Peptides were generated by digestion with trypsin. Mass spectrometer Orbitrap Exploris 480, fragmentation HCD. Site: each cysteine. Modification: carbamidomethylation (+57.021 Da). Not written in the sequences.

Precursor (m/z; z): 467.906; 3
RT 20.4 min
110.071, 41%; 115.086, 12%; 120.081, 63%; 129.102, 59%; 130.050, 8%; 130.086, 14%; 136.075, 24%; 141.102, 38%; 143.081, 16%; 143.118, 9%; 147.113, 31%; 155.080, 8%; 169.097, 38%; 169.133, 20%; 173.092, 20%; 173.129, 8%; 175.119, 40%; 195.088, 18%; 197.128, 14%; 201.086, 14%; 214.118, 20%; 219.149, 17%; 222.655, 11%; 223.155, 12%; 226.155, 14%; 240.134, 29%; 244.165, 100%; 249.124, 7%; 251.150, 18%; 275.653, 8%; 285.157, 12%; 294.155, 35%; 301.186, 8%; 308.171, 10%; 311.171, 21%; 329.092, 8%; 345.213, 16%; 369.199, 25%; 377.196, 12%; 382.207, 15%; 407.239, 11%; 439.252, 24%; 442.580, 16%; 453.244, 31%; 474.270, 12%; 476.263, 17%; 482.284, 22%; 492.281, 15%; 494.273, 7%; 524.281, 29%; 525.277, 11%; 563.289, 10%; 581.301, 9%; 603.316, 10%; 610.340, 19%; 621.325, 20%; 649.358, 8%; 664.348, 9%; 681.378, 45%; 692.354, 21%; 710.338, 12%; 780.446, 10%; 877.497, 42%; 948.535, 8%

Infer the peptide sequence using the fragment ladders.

Precursor: m/z 467.906; charge: 3+; neutral mass: 1400.696 Da.

y series | from C-terminus | start H2O + H+ (19.018):
y1 147.113: +128.095 = K
y2 244.165: +97.052 = P
y3 345.213: +101.048 = T
y4 492.281: +147.068 = F
y5 621.325: +129.044 = E
y6 692.354: +71.029 = A
Step from the last y ion to MH+: 709.35 = a gap, not read here

b series (read from the N-terminus; start 1.007, a proton):
b 294.155: +293.148 = a gap that fits H + R (order open)
b 407.239: +113.084 = L/I
b 494.273: +87.034 = S
b 581.301: +87.028 = S
b 710.338: +129.037 = E

Together the steps give (293.148 Da)LSSEAEFTPK, with each open stretch written as its mass. Any L could be I.

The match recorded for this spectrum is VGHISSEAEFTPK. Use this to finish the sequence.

- VGH: calculated 293.149, observed 293.148
Whole peptide: calculated 1400.694 Da, measured 1400.696.

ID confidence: 99%
Labelled peaks:
y(2) 244.165
imm F 120.081
a(2) 129.102
imm H 110.071
b(3) 294.155
y(1) 147.113
y(6) 692.354
y(5) 2+ 311.171
y(5) 621.325
internal EA-CO 173.092
internal HI 251.150
internal GH 195.088
b(5)-H2O 476.263
y(3) 345.213
y(4) 492.281
internal EA 201.086
y(2)-H2O 226.155
y(1)-NH3 130.086
internal HI-CO 223.155
b(7) 710.338
y(4)-H2O 474.270
b(4) 407.239
y(5)-H2O 603.316
b(6)-H2O 563.289
internal GHI 308.171
b(6) 581.301
internal FT 249.124
b(5) 494.273